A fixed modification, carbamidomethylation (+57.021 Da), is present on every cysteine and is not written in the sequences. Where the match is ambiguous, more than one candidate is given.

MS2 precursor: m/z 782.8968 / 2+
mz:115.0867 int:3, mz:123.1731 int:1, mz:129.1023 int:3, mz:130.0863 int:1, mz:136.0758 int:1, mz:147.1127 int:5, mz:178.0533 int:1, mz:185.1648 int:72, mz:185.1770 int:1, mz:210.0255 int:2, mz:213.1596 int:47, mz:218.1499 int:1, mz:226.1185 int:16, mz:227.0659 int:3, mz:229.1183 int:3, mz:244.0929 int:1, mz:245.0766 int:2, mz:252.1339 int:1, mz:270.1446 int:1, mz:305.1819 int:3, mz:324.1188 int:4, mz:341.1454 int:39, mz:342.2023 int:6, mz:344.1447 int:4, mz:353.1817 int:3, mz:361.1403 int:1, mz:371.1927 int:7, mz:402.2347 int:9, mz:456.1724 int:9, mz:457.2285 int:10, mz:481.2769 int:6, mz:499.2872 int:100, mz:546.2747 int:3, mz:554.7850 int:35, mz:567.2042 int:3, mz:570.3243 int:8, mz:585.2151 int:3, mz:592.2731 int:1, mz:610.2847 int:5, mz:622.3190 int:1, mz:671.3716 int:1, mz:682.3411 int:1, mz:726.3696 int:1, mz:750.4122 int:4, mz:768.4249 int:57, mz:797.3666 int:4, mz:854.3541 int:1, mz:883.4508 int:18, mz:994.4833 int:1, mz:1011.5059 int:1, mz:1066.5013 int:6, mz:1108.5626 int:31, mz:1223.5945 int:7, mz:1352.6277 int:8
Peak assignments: y1-H2O (129.1023) | y1-NH3 (130.0863) | y1 (147.1127) | a2 (185.1648) | b2 (213.1596) | y2 (218.1499) | PQ internal (226.1185) | ED-H2O internal (227.0659) | VE internal (229.1183) | QD internal (244.0929) | ED internal (245.0766) | PTA-H2O internal (252.1339) | PTA internal (270.1446) | y3 (305.1819) | DPQ internal (341.1454) | b3 (342.2023) | VED internal (344.1447) | APPS internal (353.1817) | y4 (402.2347) | DPQD internal (456.1724) | b4 (457.2285) | y5-H2O (481.2769) | y5 (499.2872) | y11-NH3++ (546.2747) | y11++ (554.7850) | y6 (570.3243) | PQDPTA internal (610.2847) | y7 (671.3716) | b6 (682.3411) | y8-H2O (750.4122) | y8 (768.4249) | b7 (797.3666) | y9 (883.4508) | y10-NH3 (994.4833) | y10 (1011.5059) | b10 (1066.5013) | y11 (1108.5626) | y12 (1223.5945) | y13 (1352.6277)
What it could be:
1. LVEDPQDPTAPPSAK | 0.99
Mods: none; Formula: C68H109N17O25; Calculated mass: 1563.7781 Da; Precursor mass error: +0.6 ppm; Matched intensity: 94%; Source protein: Glucosamine-6-phosphate isomerase (PLOB_00043011, A0ABN8MZ72); Location: 265-279; Neutral mass: 1563.779 Da; Residues the ladder does not order: L1-V2

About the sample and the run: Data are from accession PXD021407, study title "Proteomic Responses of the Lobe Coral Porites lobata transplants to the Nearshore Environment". Organism of origin: Porites lobata. Recorded for this sample: material: coral fragment; extract: host S9 post-mitochondrial protein fraction, tryptic digest. The sample was digested using trypsin. Recorded with HCD fragmentation (instrument: Q Exactive).